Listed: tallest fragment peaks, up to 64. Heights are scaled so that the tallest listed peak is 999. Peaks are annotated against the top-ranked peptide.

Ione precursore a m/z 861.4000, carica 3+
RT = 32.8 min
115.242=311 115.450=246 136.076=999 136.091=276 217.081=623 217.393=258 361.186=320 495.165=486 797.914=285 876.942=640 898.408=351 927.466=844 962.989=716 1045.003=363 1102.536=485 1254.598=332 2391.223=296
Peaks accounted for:
361.186: y3
898.408: y8
1254.598: y11
797.914: y14^2+
876.942: y16^2+
927.466: y17^2+
962.989: y18^2+
217.081: b2
495.165: b4
1045.003: b19-H2O^2+
136.076: immonium Y
Interpretation: TDYDYATGTLNIVEKTAYSDGER, probability 0.90
Error: -1.5 ppm
Intensity explained: 76%
Bonds covered: 9 of 22
From protein: GGGtGRT protein (CPZ25_016665, A0A4V1GMD3)
Protein's organism: Eubacterium maltosivorans
Neutral mass: 2581.178 Da
Order not shown by the fragments: T1-D2, Y3-D4, G8-T9, L10-I12, V13-K15, T16-D20, G21-R23

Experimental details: Derived from Eubacterium maltosivorans. Experimental condition: material: cells; medium: basal medium with 2.5 g/L peptone and 2.5 g/L yeast extract; treatment: betaine; dose: 20 mM; time: late exponential phase. Enzyme used for proteolysis: trypsin. Which instrument and fragmentation? Orbitrap Exploris 480 and HCD.